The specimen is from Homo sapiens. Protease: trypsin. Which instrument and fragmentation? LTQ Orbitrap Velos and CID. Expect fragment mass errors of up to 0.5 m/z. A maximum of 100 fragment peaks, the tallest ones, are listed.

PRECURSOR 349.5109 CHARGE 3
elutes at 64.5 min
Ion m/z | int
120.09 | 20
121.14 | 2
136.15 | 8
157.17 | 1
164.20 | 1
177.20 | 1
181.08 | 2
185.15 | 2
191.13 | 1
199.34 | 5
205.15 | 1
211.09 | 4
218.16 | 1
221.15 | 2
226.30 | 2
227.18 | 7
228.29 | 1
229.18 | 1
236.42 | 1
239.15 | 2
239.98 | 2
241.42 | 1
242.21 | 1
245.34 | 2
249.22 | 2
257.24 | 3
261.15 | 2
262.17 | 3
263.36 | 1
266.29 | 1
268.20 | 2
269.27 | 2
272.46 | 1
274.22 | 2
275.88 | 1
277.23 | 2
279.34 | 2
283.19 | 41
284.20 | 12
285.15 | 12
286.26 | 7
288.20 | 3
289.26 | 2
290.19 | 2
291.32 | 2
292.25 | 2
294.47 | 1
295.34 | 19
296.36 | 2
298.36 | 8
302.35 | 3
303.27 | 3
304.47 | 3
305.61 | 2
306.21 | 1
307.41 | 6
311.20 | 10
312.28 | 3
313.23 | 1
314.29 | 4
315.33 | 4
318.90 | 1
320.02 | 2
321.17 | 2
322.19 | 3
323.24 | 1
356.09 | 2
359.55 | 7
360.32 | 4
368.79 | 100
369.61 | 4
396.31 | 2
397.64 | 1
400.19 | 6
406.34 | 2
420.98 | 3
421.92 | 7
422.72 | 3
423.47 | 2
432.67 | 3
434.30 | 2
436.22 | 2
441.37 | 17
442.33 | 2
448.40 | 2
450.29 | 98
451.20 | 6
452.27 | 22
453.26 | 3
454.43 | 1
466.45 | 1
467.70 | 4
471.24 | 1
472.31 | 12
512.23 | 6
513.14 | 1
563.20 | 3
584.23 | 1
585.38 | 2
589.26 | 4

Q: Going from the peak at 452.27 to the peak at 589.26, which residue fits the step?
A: They sit 136.99 apart, and that matches histidine (H) (residue mass 137.06).

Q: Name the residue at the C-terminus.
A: Arginine, symbol R.

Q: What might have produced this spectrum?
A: FYFHDGVR[Label:13C(6)] (prob. 98%)

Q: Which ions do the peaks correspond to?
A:
| m/z | ion |
|---|---|
| 120.09 | Imm-F |
| 136.15 | Imm-Y |
| 181.08 | y1 |
| 283.19 | a2 |
| 295.34 | y5++ |
| 311.20 | b2 |
| 368.79 | y6++ |
| 441.37 | y7-H2O++ |
| 450.29 | y7++ |
| 452.27 | y4 |
| 453.26 | y4 13C |
| 589.26 | y5 |